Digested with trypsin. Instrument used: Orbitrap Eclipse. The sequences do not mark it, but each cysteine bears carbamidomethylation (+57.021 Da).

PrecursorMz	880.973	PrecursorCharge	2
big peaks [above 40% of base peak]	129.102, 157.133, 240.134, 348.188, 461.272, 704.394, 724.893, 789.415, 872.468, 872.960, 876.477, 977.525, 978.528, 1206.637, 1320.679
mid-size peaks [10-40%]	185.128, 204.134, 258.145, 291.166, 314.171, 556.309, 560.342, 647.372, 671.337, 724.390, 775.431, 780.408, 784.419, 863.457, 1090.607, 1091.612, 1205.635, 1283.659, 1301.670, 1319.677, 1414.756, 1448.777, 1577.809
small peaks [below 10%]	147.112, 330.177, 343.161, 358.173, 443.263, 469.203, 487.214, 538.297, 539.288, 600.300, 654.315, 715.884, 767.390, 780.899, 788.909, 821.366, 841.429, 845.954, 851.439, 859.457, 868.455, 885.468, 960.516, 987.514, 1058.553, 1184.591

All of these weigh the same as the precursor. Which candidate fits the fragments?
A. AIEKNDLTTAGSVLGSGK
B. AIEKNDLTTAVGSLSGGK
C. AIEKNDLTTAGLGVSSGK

AIEKNDLTTAGSVLGSGK, choice A. Matching the b and y ions to the spectrum gives 22 for A, 19 for B and 19 for C.

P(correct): 99%
Annotated peaks: 147.11 y1 | 204.13 y2 | 291.17 y3 | 348.19 y4 | 461.27 y5 | 560.34 y6 | 647.37 y7 | 704.39 y8 | 775.43 y9 | 876.48 y10 | 977.53 y11 | 1090.61 y12 | 1205.64 y13 | 1319.68 y14 | 724.39 y15^2+ | 788.91 y16^2+ | 185.13 b2 | 314.17 b3 | 556.31 b5 | 671.34 b6 | 784.42 b7 | 885.47 b8 | 129.10 y1-H2O | 330.18 y4-H2O | 443.26 y5-H2O | 859.46 y10-NH3 | 1301.67 y14-H2O | 715.88 y15-NH3^2+ | 538.30 b5-H2O | 539.29 b5-NH3 | 654.32 b6-NH3 | 767.39 b7-NH3 | 157.13 a2 | 240.13 internal EK-H2O | 258.15 internal EK | 343.16 internal NDL | 358.17 internal KND | 487.21 internal EKND | 978.53 y11 iso1